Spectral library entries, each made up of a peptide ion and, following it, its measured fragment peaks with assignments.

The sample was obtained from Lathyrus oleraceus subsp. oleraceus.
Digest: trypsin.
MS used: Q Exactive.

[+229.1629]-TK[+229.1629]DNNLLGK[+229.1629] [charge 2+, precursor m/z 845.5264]
156.123 2
173.149 3
176.160 2
186.153 3
188.159 2
194.711 1
230.170 34 whole tag
253.247 100
255.252 71
257.261 46
259.266 21
294.956 1
303.223 2 a1
309.244 2
331.218 2 b1
340.772 1
368.994 1
376.275 7 y1
402.255 3
423.646 2
433.297 13 y2
475.456 2
516.298 6 b5^2
546.381 6 y3
549.287 1
558.841 3
572.079 2
572.841 3 b6^2
648.279 2
659.464 6 y4
680.422 2 y8^2
688.475 4 b2
731.522 2
732.701 2
803.502 8 b3
814.880 2
837.019 4 parent-17^2
864.599 3
887.551 10 y6
1031.587 12 b5
1070.662 2
1116.677 5 a6
1144.671 8 b6
1257.759 4 b7
1332.793 3
1460.894 3
1515.890 3
1517.907 4
1531.917 10
1534.925 21
1676.436 3
1689.043 7
1690.046 42 parent
1733.610 3
Probability correct: 99%

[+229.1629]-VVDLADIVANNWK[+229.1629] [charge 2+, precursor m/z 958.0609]
110.071 7
120.081 5
173.150 5
175.119 3
176.160 3
186.153 6
188.160 5
201.123 3 int. DL-28
229.118 3 int. DL
229.167 2
230.170 100 whole tag
248.180 5
253.248 96
255.255 94
257.262 68
259.267 41
270.108 13
300.130 2 int. ANN
300.156 3 int. DLA
301.243 34 a1
317.176 5
328.187 2 int. VDL
328.254 3
329.238 45 b1
341.182 4
349.305 3
363.177 3
369.177 5
376.275 26 y1
400.312 3 a2
415.182 4 int. DLAD
428.307 16 b2
445.333 2
471.349 3
514.251 4
516.246 2
529.319 3
541.347 2
543.334 77 b3
562.355 18 y2
628.425 3 a4
656.417 14 b4
676.398 11 y3
727.456 11 b5
780.421 3
790.440 10 y4
842.482 74 b6
861.478 13 y5
903.516 9
927.572 3 a7
955.566 14 b7
960.548 9 y6
1008.528 2
1016.604 5
1054.636 8 b8
1073.631 5 y7
1115.668 3
1125.678 5 b9
1188.655 2 y8
1260.699 2
1262.743 2
1760.985 2
1842.309 2
1915.109 5 parent
Probability correct: 99%

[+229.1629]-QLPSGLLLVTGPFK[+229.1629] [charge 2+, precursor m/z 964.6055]
110.071 6
120.081 2 immonium F
173.150 12
175.156 2
186.153 6
188.160 2
224.103 3 int. PSG-18
227.175 2 int. LL
229.167 2
230.170 62 whole tag
242.114 5 int. PSG
247.197 8
248.180 4
253.247 91
255.251 61
257.261 31
258.145 3 int. SGL
259.268 22
284.197 2 int. GLL
327.202 8
330.234 32 a1
337.188 2
351.311 2
355.197 12 int. LPSG
357.226 3
357.245 2
358.229 100 b1
369.176 2
371.229 2 int. SGLL
376.276 24 y1
397.281 2 int. GLLL
440.287 8
443.318 20 a2
450.271 2
468.282 15 int. PSGLL
471.313 42 b2
523.300 2
523.344 3 y2
553.370 7
563.354 2
581.365 12 int. PSGLLL
620.397 22 y3
624.349 2
652.440 2
655.397 3 b4
677.419 33 y4
680.434 2
684.424 2 a5
712.420 12 b5
734.440 2
760.456 3 y5-18
778.466 33 y5
797.509 8 a6
825.504 22 b6
877.534 15 y6
910.597 3 a7
938.586 21 b7
990.619 9 y7
1051.674 12 b8
1103.706 2 y8
1150.744 5 b9
1457.899 6 y12
1773.088 3
1927.195 11
Probability correct: 99%

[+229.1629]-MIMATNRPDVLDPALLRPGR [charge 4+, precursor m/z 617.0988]
110.072 6
112.087 5 immonium R-17
115.087 2
120.081 2
141.102 8 int. PA-28
169.097 13 int. PA
175.119 11 y1
185.093 2 int. PD-28
186.153 2
213.087 5 int. PD
230.170 26 whole tag
248.181 5
253.248 40
255.252 30
257.260 22
259.186 2
259.268 16
269.161 3
282.181 6 int. PAL
311.183 2 y3-18
312.169 5 y3-17
329.193 14 y3
333.216 4 a1
343.255 3
361.211 13 b1
376.276 7
413.175 2
446.298 2 a2
468.269 3 y4-17
474.295 11 b2
489.360 2
551.368 4 int. PALLR
581.354 8 y5-17
598.379 4 y5
605.336 10 b3
626.400 2
669.441 2
676.373 7 b4
694.436 9 y6-17
711.462 3 y6
722.467 2
723.451 12
736.906 2
765.473 10 y7-17
777.420 3 b5
782.497 4 y7
819.521 2
862.526 13 y8-17
879.555 100 y8
899.445 2
982.495 3
1047.563 5 b7
1113.542 5
1141.739 2
1187.658 3
1226.621 3
1259.644 33 b9
1358.716 5 b10
1431.710 7
1443.809 2
1488.824 2
1514.841 2
1586.825 41 b12
1726.918 2
Probability correct: 99%